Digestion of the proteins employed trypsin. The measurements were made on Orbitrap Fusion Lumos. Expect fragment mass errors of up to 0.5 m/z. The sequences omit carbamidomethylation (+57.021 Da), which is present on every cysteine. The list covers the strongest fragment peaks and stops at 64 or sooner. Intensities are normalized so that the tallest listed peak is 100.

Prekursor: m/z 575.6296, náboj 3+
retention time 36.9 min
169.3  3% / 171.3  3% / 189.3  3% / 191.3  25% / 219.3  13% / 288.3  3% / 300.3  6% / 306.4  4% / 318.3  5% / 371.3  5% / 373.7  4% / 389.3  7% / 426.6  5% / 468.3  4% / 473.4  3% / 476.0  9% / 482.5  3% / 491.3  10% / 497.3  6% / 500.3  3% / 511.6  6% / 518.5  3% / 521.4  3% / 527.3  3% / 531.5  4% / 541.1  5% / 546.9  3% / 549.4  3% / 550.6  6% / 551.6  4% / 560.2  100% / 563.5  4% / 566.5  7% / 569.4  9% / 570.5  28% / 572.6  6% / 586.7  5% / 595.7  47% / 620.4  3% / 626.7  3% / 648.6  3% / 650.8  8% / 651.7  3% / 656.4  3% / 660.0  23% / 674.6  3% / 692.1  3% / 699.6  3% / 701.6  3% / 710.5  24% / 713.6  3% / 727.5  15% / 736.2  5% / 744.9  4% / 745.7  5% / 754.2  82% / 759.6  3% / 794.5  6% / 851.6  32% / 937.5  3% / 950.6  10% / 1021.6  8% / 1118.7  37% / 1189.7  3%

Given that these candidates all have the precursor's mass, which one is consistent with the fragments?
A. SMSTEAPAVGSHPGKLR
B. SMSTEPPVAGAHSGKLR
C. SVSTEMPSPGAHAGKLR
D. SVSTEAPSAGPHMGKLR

A, sequence SMSTEAPAVGSHPGKLR.

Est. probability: 99%
Ions assigned: 219.3 -> b2, 288.3 -> y2, 473.4 -> y4, 476.0 -> y9++, 560.2 -> y11++, 569.4 -> b12-H2O++, 570.5 -> y5, 595.7 -> y12++, 660.0 -> y13++, 710.5 -> y14++ or b15-H2O++, 754.2 -> y15++, 794.5 -> y7, 851.6 -> y8, 950.6 -> y9, 1021.6 -> y10, 1118.7 -> y11, 1189.7 -> y12